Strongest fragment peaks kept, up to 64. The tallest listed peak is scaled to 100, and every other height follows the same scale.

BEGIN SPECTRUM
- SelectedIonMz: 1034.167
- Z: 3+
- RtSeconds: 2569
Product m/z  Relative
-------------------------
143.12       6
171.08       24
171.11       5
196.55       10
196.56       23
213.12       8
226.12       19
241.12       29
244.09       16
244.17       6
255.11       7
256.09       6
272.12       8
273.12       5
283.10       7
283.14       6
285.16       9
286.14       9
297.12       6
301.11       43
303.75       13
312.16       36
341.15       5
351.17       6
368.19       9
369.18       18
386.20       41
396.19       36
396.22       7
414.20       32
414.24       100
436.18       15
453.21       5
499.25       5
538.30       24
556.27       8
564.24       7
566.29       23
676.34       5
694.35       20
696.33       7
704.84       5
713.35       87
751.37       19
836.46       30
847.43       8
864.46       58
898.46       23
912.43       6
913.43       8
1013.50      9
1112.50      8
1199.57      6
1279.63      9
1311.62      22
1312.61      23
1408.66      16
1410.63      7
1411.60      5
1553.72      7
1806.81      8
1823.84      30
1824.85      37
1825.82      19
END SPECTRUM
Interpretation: GDAGLP[+15.9949]GPQGLQGLP[+15.9949]GTSGPP[+15.9949]GENGKP[+15.9949]GEP[+15.9949]GPK (30%)
Fragment assignments: 143.12 = int(GL-28) | 171.08 = int(P[+15.9949]G) | 171.11 = int(GL) | 226.12 = int(PQ) | 244.09 = b3 | 244.17 = y2 | 272.12 = int(P[+15.9949]GT) | 273.12 = a4 | 283.10 = b4-18 | 283.14 = int(GPQ) | 301.11 = b4 | 386.20 = a5 | 396.19 = b5-18 | 396.22 = y4-18 | 414.20 = b5 | 414.24 = y4 | 453.21 = int(P[+15.9949]GPQG) | 566.29 = int(P[+15.9949]GPQGL) | 704.84 = y14^2 | 713.35 = y7 | 898.46 = y9 | 912.43 = y19^2 | 1311.62 = y13 | 1312.61 = y13 M+1 | 1408.66 = y14 | 1806.81 = y19-17 | 1823.84 = y19 | 1824.85 = y19 M+1

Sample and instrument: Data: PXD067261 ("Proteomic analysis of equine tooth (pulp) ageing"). The sample analysed here came from Equus caballus. Experimental condition: material: dental pulp of cheek tooth; extract: guanidine hydrochloride extract. The sample was digested using trypsin. Tandem mass spectra were obtained on Q Exactive HF.